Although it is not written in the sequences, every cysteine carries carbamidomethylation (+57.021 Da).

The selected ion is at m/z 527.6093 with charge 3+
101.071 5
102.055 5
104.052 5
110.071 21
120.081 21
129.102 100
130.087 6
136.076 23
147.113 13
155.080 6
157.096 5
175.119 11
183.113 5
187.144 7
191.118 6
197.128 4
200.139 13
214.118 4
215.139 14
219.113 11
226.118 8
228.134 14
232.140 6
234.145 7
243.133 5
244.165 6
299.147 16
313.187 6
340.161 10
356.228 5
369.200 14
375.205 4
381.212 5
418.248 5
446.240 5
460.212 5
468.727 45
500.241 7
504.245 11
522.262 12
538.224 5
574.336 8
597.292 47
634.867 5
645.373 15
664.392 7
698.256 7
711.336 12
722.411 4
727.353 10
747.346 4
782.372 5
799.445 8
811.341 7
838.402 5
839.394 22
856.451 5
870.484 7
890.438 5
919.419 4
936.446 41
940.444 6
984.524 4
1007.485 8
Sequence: AKGVAFAPGANPMHGR
How sure: 99%
Formula: C69H109N23O18S; Theoretical neutral mass: 1579.8042 Da; Precursor error: +1.2 ppm; Intensity explained: 72%; Bond coverage: 12 of 15; Neutral mass: 1579.806 Da
Fragment annotation: {"imm. M": 104.052, "imm. H": 110.071, "b3-H2O^2": 120.081, "int. GV-CO": 129.102, "int. PG": 155.080, "int. GV": 157.096, "y1": 175.119, "b2-NH3": 183.113, "int. AF-CO": 191.118, "b2": 200.139, "int. AF": 219.113, "int. APG": 226.118, "int. GVA": 228.134, "y2": 232.140, "y5^2": 299.147, "int. PGAN": 340.161, "b4": 356.228, "y3": 369.200, "int. GVAF": 375.205, "y9-NH3^2": 460.212, "y9^2": 468.727, "y4": 500.241, "y10^2": 504.245, "b6": 574.336, "y5": 597.292, "b7": 645.373, "y6": 711.336, "y7": 782.372, "b9": 799.445, "y8": 839.394, "b10": 870.484, "y9-NH3": 919.419, "y9": 936.446, "b11": 984.524, "y10": 1007.485}

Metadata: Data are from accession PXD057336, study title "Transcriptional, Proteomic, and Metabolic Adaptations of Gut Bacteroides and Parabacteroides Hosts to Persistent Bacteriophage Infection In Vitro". The study asks how gut Bacteroides and Parabacteroides hosts adapt to persistent phage infection (crAss-like and other phages), allowing phage and host to coexist. Four phage-host pairs were serially co-cultured with phage, or without phage as controls, for 5 days in FAB medium, with 4 biological replicates each. Cell pellets and culture supernatants were collected at mid-log phase on day 5 for proteomics. Digestion of the proteins employed trypsin. Instrument = Orbitrap Exploris 480; fragmentation = HCD.